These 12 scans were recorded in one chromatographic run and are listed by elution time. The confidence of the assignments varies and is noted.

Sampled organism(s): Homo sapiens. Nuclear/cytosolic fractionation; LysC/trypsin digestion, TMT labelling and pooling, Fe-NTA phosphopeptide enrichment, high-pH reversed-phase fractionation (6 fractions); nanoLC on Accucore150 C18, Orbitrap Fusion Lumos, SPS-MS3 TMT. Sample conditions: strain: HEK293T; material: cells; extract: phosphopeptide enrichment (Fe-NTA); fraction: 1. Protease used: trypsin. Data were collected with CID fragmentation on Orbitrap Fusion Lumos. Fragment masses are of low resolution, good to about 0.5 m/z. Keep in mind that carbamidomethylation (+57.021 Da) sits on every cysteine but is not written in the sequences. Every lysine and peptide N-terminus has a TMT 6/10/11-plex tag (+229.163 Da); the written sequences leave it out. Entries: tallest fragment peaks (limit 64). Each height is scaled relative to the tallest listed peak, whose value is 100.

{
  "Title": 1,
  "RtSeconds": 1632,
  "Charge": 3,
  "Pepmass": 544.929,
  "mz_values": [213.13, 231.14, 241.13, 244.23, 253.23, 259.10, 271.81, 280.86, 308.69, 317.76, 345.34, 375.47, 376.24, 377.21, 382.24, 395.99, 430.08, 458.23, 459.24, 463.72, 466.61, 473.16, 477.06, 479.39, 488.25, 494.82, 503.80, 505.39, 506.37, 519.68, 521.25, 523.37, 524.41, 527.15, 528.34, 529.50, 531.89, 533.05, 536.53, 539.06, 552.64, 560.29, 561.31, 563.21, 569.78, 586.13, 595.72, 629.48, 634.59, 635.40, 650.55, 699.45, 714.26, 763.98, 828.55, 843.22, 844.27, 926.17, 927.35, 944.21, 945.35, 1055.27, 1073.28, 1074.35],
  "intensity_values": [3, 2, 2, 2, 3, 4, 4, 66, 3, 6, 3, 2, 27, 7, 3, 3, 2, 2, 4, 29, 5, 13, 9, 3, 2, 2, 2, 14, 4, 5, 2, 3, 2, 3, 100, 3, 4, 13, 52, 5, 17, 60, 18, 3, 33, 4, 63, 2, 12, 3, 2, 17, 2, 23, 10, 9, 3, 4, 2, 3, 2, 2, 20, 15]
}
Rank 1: TSDT[+79.9663]ETEPSK
Assignment confidence: 0.50
Other contenders: TS[+79.9663]DTETEPSK, 0.30; T[+79.9663]SDTETEPSK, 0.05; TSDTET[+79.9663]EPSK, 0.05
The doubt is over which residue is modified.
Species: Homo sapiens
Peak assignments under the best match: y3++ = 280.86, y1 = 376.24, y1 13C = 377.21, b6-H2O++ = 463.72, b6++ = 473.16, b7-H3PO4++ = 488.25, a3 = 505.39, b7-H2O++ = 528.34, b3 = 533.05, y3 = 560.29, y3 13C = 561.31, b4 = 714.26, b5 = 843.22, b5 13C = 844.27, b6 = 944.21, b6 13C = 945.35, b7 = 1073.28, b7 13C = 1074.35

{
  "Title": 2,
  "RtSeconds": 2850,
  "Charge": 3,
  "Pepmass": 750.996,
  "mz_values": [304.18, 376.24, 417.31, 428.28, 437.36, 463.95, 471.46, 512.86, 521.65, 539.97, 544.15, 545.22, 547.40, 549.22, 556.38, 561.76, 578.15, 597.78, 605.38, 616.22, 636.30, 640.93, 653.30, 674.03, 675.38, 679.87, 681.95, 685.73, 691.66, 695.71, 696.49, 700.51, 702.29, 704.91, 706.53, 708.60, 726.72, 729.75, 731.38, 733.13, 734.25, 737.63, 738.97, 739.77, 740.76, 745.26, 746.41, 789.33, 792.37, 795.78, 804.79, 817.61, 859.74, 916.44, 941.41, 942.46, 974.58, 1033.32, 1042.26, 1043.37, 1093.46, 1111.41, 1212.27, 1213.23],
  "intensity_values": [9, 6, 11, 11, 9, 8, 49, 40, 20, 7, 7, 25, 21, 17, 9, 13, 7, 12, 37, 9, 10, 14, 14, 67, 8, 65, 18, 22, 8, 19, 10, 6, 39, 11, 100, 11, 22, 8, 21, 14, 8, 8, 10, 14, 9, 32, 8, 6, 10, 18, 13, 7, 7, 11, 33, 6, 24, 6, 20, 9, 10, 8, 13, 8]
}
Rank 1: S[+79.9663]PSDSS[+79.9663]TASTPVAEQIER
Assignment confidence: 0.15
Other contenders: S[+79.9663]PSDSST[+79.9663]ASTPVAEQIER, 0.15; S[+79.9663]PSDSSTAST[+79.9663]PVAEQIER, 0.10; S[+79.9663]PSDS[+79.9663]STASTPVAEQIER, 0.10
The doubt is over which residue is modified.
Peak assignments under the best match: y2 = 304.18, y8++ = 471.46, y9-H2O++ or b8-H3PO4++ = 512.86, y9++ = 521.65, y4 = 545.22, b9-H3PO4++ or y10-H2O++ = 556.38, b9++ = 605.38, y13-H3PO4++ = 685.73, b12-H3PO4++ = 704.91, y14-H3PO4++ = 729.75, y6 = 745.26, y6 13C = 746.41, b13++ = 789.33, b14-H3PO4++ = 804.79, y8 = 941.41, y8 13C = 942.46, b16++ = 974.58, b7-H2O = 1033.32

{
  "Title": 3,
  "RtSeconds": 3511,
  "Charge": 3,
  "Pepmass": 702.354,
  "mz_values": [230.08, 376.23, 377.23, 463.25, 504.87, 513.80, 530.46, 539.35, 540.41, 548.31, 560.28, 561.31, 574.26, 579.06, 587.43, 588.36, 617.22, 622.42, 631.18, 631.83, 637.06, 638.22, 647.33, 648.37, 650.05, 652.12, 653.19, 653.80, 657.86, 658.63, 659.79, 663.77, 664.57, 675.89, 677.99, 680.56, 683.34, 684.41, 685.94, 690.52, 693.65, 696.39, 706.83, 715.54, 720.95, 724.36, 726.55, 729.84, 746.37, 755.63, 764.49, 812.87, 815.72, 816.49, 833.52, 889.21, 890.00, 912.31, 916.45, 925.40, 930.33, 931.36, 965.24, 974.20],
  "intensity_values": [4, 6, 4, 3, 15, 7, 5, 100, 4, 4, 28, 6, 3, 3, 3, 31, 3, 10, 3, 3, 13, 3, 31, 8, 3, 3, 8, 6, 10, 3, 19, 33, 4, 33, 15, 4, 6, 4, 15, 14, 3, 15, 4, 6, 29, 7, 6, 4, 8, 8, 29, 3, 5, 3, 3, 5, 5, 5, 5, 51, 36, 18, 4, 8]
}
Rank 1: FMEQSRS[+79.9663]PSVSPSK
Assignment confidence: 0.95
Species: Homo sapiens
Peak assignments: y1 = 376.23, y2 = 463.25, b6++ = 504.87, b7-H3PO4++ = 539.35, y3 = 560.28, y3 13C = 561.31, b7++ = 588.36, b9-H3PO4++ = 631.18, y4 = 647.33, y4 13C = 648.37, y11-H3PO4++ = 685.94, p-H2O+++ = 696.39, b10-H2O++ = 720.95, b11-H3PO4++ = 724.36, b10++ = 729.84, y5 = 746.37, b11-H2O++ = 764.49, y6 = 833.52, y7 = 930.33, y7 13C = 931.36

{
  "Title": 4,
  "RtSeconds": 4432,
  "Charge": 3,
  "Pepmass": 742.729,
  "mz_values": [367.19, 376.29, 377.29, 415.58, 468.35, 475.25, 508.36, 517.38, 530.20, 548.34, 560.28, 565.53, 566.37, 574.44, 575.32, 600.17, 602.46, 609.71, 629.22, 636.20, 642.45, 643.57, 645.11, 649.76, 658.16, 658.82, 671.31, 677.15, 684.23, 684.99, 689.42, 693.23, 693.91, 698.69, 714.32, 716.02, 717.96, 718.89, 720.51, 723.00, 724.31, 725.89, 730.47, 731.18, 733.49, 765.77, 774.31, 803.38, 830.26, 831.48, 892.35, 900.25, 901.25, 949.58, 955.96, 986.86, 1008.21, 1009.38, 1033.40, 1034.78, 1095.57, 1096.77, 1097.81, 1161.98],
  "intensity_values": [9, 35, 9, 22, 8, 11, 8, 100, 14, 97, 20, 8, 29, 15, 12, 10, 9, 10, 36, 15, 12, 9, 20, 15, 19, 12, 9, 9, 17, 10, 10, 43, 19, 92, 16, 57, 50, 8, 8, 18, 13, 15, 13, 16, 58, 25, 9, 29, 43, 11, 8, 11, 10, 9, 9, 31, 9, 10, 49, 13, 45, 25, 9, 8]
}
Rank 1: VSTFSGRS[+79.9663]PPAPPPYK
Assignment confidence: 0.80
Other contenders: VS[+79.9663]TFSGRSPPAPPPYK, 0.05; VST[+79.9663]FSGRSPPAPPPYK, 0.05
The doubt is over which residue is modified.
Species: Homo sapiens
Peak assignments under the best match: y1 = 376.29, y1 13C = 377.29, b3 or b8-H3PO4++ = 517.38, y8++ = 548.34, b12-H3PO4++ or b11++ = 698.69, y4 = 733.49, y5 = 830.26, y15++ = 949.58, y8 = 1095.57, y8 13C = 1096.77

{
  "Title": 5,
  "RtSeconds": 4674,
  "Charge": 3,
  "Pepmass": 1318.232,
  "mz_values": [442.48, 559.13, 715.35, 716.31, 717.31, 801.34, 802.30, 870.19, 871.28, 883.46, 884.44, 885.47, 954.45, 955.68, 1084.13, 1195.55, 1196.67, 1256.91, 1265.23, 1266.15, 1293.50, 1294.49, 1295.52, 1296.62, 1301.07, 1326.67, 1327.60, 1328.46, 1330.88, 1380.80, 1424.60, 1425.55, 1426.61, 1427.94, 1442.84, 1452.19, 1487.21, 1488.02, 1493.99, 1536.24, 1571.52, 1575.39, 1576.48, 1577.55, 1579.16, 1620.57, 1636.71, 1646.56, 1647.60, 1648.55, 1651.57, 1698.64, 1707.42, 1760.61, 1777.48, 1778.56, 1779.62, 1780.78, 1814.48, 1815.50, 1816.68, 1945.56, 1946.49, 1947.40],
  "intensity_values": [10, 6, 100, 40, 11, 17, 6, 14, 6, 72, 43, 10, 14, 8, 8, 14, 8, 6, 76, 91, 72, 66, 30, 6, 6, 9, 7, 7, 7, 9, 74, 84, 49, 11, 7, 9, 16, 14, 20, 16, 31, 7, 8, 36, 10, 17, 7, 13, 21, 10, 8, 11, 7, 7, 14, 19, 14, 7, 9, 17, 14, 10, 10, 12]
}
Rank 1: EAELES[+79.9663]PEVMPEEEDEDDEDGGEEAPAPGGAGK
Assignment confidence: 0.90
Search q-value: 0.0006
Species: Homo sapiens
Peak assignments: y8++ = 442.48, b3 = 559.13, y6 = 715.35, y6 13C = 716.31, b5 = 801.34, b5 13C = 802.30, y8 = 883.46, y8 13C = 884.44, y9 = 954.45, b9-H3PO4 or y11-NH3 = 1195.55, y23++ or b20-H3PO4++ = 1265.23, b9 = 1293.50, b9 13C = 1294.49, y13 = 1326.67, y13 13C = 1327.60, y24++ = 1330.88, b10 = 1424.60, b29-H3PO4++ = 1647.60, b31++ = 1760.61

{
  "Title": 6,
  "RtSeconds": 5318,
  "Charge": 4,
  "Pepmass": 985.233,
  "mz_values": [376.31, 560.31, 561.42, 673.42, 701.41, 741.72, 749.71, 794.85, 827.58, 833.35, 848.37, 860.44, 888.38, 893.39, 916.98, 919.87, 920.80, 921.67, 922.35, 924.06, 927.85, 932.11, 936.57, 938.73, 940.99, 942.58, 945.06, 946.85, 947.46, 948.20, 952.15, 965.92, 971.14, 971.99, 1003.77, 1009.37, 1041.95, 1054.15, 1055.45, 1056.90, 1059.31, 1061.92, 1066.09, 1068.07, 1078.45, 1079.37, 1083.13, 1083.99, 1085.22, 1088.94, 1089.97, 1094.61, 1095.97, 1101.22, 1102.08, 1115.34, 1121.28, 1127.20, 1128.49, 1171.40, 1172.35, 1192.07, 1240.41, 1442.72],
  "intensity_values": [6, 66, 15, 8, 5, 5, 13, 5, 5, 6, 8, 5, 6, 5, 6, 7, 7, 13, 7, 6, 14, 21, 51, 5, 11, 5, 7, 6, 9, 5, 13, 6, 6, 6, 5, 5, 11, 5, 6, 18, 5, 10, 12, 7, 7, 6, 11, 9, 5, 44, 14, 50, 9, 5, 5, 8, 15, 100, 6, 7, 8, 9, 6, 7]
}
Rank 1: GLLSNHTGS[+79.9663]PRS[+79.9663]PSTTYLHTPTPSEDAAIPSK
Assignment confidence: 0.25
Other contenders: GLLSNHTGS[+79.9663]PRSPSTTYLHT[+79.9663]PTPSEDAAIPSK, 0.10; GLLSNHTGS[+79.9663]PRSPSTTYLHTPT[+79.9663]PSEDAAIPSK, 0.05; GLLS[+79.9663]NHTGSPRS[+79.9663]PSTTYLHTPTPSEDAAIPSK, 0.05
The doubt is over which residue is modified.
Peak assignments under the best match: y1 = 376.31, y3 = 560.31, y3 13C = 561.42, y4 = 673.42, y23+++ = 921.67, b24-H3PO4+++ = 927.85, b26+++ = 1041.95, b28-H3PO4+++ = 1056.90, b9-H3PO4 = 1078.45, b29-H3PO4+++ = 1094.61, b29+++ = 1127.20

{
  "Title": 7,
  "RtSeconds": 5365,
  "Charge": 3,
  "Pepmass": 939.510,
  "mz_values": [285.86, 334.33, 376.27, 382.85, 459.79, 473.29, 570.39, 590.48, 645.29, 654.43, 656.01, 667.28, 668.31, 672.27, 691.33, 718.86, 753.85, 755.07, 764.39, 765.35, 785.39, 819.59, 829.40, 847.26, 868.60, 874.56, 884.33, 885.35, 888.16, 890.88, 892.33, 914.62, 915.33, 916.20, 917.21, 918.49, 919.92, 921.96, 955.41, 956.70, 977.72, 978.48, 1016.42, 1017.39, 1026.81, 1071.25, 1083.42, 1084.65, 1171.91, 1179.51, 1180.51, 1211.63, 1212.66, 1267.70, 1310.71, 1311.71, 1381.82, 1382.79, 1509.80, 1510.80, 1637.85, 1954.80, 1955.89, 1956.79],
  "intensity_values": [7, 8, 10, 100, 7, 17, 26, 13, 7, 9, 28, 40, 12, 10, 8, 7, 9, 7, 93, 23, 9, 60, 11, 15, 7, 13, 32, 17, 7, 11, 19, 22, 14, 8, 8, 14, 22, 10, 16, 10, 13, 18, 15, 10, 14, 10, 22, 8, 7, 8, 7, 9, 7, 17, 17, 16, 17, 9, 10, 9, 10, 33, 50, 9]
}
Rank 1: INSQLVAQQVAQQYAT[+79.9663]PPPPK
Assignment confidence: 0.99
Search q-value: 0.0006
Species: Homo sapiens
Peak assignments: y3++ = 285.86, y4++ = 334.33, y1 = 376.27, y5++ = 382.85, y7-H3PO4++ = 459.79, y2 = 473.29, y3 = 570.39, y8++ = 590.48, y9++ or b4-H2O = 654.43, b10++ = 656.01, y4 = 667.28, y4 13C = 668.31, b4 = 672.27, b11++ = 691.33, y10++ = 718.86, y11++ = 753.85, y5 = 764.39, y5 13C = 765.35, b5 = 785.39, b13++ = 819.59, y6-H3PO4 = 847.26, b6 = 884.33, b6 13C = 885.35, y7-H3PO4 = 918.49, b7 = 955.41, b16-H3PO4++ = 978.48, y7 = 1016.42, y7 13C = 1017.39, b16++ or b17-H3PO4++ = 1026.81, b8 = 1083.42, y8 = 1179.51, b9 = 1211.63, b9 13C = 1212.66, b10 = 1310.71, b10 13C = 1311.71, b11 = 1381.82, b11 13C = 1382.79, b12 = 1509.80, b12 13C = 1510.80, b13 = 1637.85, b16-H3PO4 = 1954.80

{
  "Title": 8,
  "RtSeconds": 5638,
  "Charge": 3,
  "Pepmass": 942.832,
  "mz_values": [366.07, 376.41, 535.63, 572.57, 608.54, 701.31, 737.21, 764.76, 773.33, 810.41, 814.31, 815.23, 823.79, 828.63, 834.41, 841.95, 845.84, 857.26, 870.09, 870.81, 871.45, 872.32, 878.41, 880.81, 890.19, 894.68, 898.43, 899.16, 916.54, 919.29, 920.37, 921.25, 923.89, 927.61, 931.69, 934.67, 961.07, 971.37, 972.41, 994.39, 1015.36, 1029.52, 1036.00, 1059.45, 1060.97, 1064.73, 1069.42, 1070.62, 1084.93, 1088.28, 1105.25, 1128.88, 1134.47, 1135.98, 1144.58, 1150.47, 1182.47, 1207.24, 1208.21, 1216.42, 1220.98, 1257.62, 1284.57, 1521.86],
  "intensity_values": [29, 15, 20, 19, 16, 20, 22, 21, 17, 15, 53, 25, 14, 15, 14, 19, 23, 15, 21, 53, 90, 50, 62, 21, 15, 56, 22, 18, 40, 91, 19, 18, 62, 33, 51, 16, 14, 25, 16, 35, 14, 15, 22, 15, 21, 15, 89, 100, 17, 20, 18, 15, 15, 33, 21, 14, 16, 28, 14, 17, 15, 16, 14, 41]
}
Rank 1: AVQLM[+15.9949]QQVASNGATLPSALS[+79.9663]ASK
Assignment confidence: 0.50
Other contenders: AVQLM[+15.9949]QQVASNGATLPSALSAS[+79.9663]K, 0.35
The doubt is over which residue is modified.
Species: Homo sapiens
Peak assignments under the best match: y1 = 376.41, y4 = 701.31, b12++ = 737.21, y5 = 814.31, y5 13C = 815.23, b6-H2O = 898.43, b6 = 916.54, y8 = 1069.42, y20++ = 1150.47, y9 or b21++ = 1182.47, b10-NH3 = 1284.57

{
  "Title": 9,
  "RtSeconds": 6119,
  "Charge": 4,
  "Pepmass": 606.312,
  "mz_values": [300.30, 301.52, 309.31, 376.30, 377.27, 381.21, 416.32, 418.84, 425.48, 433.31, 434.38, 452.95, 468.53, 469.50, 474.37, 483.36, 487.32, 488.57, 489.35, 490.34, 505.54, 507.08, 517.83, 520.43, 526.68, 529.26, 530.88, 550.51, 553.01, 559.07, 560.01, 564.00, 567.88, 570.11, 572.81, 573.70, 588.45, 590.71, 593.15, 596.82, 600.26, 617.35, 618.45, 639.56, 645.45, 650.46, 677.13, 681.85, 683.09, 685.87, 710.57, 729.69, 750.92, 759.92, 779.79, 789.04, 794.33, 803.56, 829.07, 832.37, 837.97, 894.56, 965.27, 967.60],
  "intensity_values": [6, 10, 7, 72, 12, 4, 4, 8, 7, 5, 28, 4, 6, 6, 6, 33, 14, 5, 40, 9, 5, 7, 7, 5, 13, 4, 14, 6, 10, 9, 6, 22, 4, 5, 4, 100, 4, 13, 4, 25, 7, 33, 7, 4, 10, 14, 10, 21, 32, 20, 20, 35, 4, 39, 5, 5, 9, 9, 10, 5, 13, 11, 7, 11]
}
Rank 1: SST[+79.9663]PPGESYFGVSSLQLK
Assignment confidence: 0.45
Other contenders: SS[+79.9663]TPPGESYFGVSSLQLK, 0.25; S[+79.9663]STPPGESYFGVSSLQLK, 0.15; SSTPPGES[+79.9663]YFGVSSLQLK, 0.10
The doubt is over which residue is modified.
Species: Homo sapiens
Peak assignments under the best match: y1 = 376.30, y1 13C = 377.27, b6++ = 418.84, b7++ = 483.36, b3-H3PO4 = 487.32, y2 = 489.35, y2 13C = 490.34, y8++ = 530.88, y3 = 617.35, y3 13C = 618.45, b10++ = 681.85, y10++ = 685.87, b11++ = 710.57, y11++ = 729.69, b12++ = 759.92, y12++ or b13-H2O++ = 794.33, b13++ = 803.56, b14-H2O++ = 837.97, b15-H2O++ = 894.56, b7 = 965.27, b16++ = 967.60

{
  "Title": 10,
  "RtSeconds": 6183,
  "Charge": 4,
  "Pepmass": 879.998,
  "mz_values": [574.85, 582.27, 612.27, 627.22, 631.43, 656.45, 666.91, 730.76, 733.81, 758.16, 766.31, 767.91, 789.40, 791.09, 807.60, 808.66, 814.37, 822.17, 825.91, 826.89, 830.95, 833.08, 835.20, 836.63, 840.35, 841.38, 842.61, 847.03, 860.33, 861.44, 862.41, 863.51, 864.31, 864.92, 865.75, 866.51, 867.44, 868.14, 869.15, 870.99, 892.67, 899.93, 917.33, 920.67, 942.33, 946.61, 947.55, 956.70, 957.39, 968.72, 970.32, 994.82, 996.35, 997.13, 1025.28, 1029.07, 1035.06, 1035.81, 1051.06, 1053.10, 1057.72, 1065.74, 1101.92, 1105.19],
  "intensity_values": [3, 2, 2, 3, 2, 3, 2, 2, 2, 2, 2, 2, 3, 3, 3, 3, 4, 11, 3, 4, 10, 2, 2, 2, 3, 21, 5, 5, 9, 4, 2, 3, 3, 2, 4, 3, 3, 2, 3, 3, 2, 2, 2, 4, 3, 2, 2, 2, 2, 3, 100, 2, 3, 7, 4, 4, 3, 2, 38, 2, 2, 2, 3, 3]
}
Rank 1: KS[+79.9663]PLALLAQTCSQIGKPDPPPSSK
Assignment confidence: 0.99
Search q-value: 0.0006
Species: Homo sapiens
Peak assignments: b2-H3PO4 = 656.45, y6 = 841.38, b18-H3PO4+++ = 860.33

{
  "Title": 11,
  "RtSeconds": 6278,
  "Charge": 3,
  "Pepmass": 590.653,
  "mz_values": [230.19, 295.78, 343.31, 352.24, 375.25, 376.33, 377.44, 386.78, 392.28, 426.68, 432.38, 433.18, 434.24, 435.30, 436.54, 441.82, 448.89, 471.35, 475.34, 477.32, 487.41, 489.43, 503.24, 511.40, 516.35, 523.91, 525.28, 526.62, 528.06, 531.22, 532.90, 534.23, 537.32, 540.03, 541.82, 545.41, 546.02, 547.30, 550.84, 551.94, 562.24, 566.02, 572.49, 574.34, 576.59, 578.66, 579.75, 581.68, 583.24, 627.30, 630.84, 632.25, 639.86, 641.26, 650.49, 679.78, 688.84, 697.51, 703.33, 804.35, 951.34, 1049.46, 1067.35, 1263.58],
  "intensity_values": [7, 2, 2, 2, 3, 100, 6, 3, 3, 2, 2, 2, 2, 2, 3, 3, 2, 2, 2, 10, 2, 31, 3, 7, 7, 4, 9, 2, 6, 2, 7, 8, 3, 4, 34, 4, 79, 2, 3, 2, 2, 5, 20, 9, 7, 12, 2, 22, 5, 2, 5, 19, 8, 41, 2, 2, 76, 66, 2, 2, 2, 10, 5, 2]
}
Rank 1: FFTS[+79.9663]STSLTLK
Assignment confidence: 0.35
Other contenders: FFTSS[+79.9663]TSLTLK, 0.30; FFT[+79.9663]SSTSLTLK, 0.20; FFTSSTS[+79.9663]LTLK, 0.05
The doubt is over which residue is modified.
Species: Homo sapiens
Peak assignments under the best match: y3++ = 295.78, y1 = 376.33, b6-H3PO4++ = 441.82, y2 = 489.43, b7-H2O++ = 525.28, b7++ = 534.23, b8-H3PO4++ = 541.82, y3-H2O = 572.49, b8-H2O++ = 581.68, b9-H2O++ = 632.25, b9++ = 641.26, y10++ = 697.51, b7-H2O = 1049.46, b7 = 1067.35

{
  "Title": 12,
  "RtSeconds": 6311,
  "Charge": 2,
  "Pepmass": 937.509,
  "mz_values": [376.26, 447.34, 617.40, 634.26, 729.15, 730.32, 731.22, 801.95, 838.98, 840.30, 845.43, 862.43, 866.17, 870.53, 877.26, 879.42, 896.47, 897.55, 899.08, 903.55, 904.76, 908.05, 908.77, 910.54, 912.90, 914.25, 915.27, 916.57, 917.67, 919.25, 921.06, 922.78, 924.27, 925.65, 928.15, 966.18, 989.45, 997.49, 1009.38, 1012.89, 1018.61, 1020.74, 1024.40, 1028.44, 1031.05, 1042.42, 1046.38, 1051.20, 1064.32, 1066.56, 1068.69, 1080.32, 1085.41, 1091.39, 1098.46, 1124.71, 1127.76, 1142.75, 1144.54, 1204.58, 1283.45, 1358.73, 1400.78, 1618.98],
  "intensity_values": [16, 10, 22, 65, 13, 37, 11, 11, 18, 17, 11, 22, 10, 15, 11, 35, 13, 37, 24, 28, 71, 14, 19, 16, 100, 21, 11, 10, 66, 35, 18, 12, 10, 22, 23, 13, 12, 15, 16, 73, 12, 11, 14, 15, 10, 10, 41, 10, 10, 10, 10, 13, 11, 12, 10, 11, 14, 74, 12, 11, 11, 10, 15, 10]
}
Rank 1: STFS[+79.9663]PISDIGLAK
Assignment confidence: 0.50
Other contenders: STFSPIS[+79.9663]DIGLAK, 0.40; S[+79.9663]TFSPISDIGLAK, 0.05
The doubt is over which residue is modified.
Species: Homo sapiens
Peak assignments under the best match: y1 = 376.26, y2 = 447.34, y4 = 617.40, b4-H3PO4 = 634.26, y11++ = 729.15, y5 = 730.32, y5 13C = 731.22, y6 = 845.43, b8-H3PO4 = 1046.38, y9-H2O = 1124.71, y9 = 1142.75, b8 = 1144.54, y11-H3PO4 = 1358.73, b12-H3PO4 = 1400.78